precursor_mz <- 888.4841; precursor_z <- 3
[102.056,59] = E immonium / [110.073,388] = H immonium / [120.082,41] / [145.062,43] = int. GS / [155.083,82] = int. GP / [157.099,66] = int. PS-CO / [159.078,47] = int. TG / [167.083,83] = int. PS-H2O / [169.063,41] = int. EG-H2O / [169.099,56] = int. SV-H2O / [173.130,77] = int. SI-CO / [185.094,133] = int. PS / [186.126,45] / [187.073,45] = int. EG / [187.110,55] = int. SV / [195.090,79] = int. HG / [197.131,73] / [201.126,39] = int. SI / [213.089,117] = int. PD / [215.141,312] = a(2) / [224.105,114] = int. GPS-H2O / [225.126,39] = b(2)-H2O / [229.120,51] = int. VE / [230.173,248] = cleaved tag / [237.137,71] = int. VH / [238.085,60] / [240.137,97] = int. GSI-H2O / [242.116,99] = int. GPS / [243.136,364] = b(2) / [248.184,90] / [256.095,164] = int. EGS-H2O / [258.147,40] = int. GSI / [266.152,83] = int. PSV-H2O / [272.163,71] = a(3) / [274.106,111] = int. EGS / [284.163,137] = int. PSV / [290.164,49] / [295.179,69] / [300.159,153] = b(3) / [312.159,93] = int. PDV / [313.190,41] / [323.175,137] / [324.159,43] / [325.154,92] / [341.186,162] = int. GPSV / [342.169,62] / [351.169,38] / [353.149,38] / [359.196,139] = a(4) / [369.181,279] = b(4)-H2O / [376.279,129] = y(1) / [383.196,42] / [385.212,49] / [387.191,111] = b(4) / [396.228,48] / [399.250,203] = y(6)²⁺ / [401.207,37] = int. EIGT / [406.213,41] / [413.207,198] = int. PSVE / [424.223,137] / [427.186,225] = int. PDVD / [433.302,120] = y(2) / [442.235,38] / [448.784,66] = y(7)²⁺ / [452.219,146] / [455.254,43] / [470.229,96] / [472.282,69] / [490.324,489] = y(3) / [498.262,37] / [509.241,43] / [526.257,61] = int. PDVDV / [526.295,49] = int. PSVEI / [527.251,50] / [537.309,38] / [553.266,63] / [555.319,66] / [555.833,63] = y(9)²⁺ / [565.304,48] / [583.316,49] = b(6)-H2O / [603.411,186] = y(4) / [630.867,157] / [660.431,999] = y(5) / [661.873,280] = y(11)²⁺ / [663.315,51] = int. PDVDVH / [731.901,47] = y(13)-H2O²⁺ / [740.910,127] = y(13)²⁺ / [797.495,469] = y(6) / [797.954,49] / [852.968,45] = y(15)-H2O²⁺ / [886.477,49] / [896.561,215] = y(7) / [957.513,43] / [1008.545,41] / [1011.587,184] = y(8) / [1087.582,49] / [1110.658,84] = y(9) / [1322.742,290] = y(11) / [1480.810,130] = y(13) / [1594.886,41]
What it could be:
- IEGSITGPSVEIGTPDVDVHGLGGK(tmt): 0.99
Molecular formula: C113[13C]4H192N29[15N]O40
Calculated monoisotopic mass: 2662.4017 Da
Precursor error: +10.8 ppm
Cleavages seen: 14 of 24
Source protein: AHNAK nucleoprotein (Ahnak, E9Q616)

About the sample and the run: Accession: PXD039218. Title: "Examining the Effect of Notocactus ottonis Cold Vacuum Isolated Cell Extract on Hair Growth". Topical application of a cactus (Notocactus ottonis) cell extract, minoxidil (positive control) or vehicle was tested for hair growth in mice. Back skin was sampled at 1, 2 and 3 weeks for TMT-based proteomics. Sample details: organism: Mus musculus; material: skin; treatment: vehicle (propylene glycol, ethanol, water); time: 1 week; fraction: 4. Digest: trypsin. Instrument and fragmentation method: Q Exactive, HCD.